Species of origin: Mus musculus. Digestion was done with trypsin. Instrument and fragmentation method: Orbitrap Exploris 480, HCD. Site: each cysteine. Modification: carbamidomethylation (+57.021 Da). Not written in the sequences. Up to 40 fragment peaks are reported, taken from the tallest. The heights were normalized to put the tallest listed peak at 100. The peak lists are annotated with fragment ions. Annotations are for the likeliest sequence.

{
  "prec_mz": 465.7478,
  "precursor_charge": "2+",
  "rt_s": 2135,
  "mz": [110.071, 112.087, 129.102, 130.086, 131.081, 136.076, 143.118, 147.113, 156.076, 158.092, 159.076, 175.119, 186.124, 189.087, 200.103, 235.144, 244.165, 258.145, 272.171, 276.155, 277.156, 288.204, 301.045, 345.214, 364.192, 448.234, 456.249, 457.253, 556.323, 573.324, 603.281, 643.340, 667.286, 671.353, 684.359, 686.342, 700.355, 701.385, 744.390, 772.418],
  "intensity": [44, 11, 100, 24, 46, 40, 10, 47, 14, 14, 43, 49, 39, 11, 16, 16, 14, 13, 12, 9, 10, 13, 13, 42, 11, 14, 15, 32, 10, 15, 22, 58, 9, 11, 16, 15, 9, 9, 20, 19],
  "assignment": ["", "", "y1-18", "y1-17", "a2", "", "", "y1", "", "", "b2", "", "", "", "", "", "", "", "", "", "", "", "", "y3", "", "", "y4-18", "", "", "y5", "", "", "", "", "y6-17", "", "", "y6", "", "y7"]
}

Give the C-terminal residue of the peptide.
The residue is lysine (K).

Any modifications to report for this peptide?
No.

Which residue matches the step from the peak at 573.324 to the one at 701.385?
The gap comes to 128.061. The residue that fits is glutamine (Q), residue mass 128.059.

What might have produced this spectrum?
SAAQVEPTK
Probability correct: 99%
Next best: none in contention

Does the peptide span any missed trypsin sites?
None.